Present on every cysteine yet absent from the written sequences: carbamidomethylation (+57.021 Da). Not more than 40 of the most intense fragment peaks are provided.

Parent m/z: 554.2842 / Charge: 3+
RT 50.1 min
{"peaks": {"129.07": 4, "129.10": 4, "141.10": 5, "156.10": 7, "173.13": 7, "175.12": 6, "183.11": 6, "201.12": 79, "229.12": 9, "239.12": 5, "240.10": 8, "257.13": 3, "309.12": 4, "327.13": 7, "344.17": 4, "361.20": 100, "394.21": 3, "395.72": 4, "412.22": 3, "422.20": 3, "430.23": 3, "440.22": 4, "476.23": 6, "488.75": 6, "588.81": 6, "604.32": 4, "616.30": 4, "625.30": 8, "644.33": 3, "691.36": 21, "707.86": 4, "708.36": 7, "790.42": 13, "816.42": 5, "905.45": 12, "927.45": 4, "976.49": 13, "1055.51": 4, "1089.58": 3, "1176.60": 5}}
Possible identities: {"DIQQSLADVSKDWR": "99%"}
Mods: none; Molecular formula: C71H113N21O25; Share of listed intensity explained: 77%; Precursor neutral mass: 1659.831 Da; Order not shown by the fragments: D1-I2
Matched peaks: {"y1": 175.12, "a2": 201.12, "b2": 229.12, "internal QQ": 257.13, "y2-NH3": 344.17, "y2": 361.20, "y6++": 395.72, "internal DVSK": 430.23, "y3": 476.23, "y8++": 488.75, "y10++": 588.81, "y4": 604.32, "y11-NH3++": 644.33, "y5": 691.36, "y12-H2O++": 707.86, "y12-NH3++": 708.36, "y6": 790.42, "y7": 905.45, "y8": 976.49, "y9": 1089.58, "y10": 1176.60}

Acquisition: This sample is of Homo sapiens origin. enzyme=trypsin. Fragmented using HCD.